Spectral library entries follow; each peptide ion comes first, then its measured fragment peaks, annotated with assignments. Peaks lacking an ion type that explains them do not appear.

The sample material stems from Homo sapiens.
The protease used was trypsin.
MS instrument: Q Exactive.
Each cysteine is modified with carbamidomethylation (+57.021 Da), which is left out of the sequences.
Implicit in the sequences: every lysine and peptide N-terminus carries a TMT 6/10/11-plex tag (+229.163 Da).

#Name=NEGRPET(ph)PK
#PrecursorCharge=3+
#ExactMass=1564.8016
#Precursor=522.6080
# m/z	Height	assignment
199.107	9	int(PE-CO)
227.102	10	int(PE)
230.170	86	intact tag
343.692	21	b4++
344.213	19	b1
376.275	76	y1
445.260	14	a2
456.740	17	b6++
473.256	26	b2
473.328	100	y2
489.948	30	p-H3PO4+++
498.259	51	b7-H3PO4++
530.278	16	b3
556.364	11	y3-H3PO4
669.351	39	b4-NH3
685.408	8	y4-H3PO4
782.457	9	y5-H3PO4
$$$$
Match probability: 99%

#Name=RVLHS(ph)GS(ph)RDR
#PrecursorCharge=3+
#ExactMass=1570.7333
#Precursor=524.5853
# m/z	Height	assignment
110.071	86	imm H
112.087	27	imm R-NH3
157.108	9	y1-H2O
158.092	10	y1-NH3
175.119	100	y1
193.639	24	b1++
230.170	15	intact tag
368.244	15	b4++
386.271	13	b1
402.756	10	b5-H3PO4++
468.313	38	b2-NH3
581.397	41	b3-NH3
598.423	15	b3
$$$$
Match probability: 99%